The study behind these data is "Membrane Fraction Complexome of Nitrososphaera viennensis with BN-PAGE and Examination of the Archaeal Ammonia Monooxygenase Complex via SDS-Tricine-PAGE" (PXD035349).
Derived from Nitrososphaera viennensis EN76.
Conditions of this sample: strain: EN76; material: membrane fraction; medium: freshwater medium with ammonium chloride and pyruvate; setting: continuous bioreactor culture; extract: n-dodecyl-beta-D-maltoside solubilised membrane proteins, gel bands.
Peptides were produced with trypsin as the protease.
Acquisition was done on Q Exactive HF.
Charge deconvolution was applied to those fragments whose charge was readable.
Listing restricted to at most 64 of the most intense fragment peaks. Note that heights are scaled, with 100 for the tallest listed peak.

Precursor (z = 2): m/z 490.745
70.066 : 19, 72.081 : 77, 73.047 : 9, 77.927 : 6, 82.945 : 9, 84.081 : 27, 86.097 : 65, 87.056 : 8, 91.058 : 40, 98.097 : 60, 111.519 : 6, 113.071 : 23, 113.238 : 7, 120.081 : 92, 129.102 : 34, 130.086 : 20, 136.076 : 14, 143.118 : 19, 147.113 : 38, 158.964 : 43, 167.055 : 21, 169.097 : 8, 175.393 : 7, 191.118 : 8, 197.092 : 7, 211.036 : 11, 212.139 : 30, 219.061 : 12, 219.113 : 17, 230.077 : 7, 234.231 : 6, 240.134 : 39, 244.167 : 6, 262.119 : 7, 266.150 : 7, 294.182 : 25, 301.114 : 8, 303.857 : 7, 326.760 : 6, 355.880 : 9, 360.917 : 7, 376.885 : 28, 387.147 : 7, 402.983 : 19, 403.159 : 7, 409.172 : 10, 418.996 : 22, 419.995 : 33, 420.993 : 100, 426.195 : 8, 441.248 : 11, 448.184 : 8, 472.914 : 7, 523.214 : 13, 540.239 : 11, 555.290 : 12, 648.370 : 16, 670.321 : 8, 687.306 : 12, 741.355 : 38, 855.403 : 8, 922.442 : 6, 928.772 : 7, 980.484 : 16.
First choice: (+26)-VNADNFFK - probable, 85%
Modified residues: an acetaldehyde adduct on the N-terminus; Monoisotopic mass: 979.4763 Da; Intensity explained: 49%; Bond coverage: 7 of 7; From protein: PKD domain-containing protein (NVIE_000510, A0A060HBT0); Protein's organism: Nitrososphaera viennensis; Observed mass: 979.475 Da; Residues whose order the peaks leave open: none
Ions assigned: V immonium = 72.08 | K-NH3 immonium = 84.08 | N immonium = 87.06 | a1 = 98.10 | F immonium = 120.08 | y1-H2O = 129.10 | y1-NH3 = 130.09 | y1 = 147.11 | a2 = 212.14 | internal DN = 230.08 | b2 = 240.13 | internal NF = 262.12 | y2 = 294.18 | internal NAD = 301.11 | b4-NH3 = 409.17 | b4 = 426.20 | y3 = 441.25 | internal ADNF = 448.18 | b5-NH3 = 523.21 | b5 = 540.24 | y4 = 555.29 | y5 = 670.32 | b6 = 687.31 | y6 = 741.36 | y7 = 855.40 | precursor = 980.48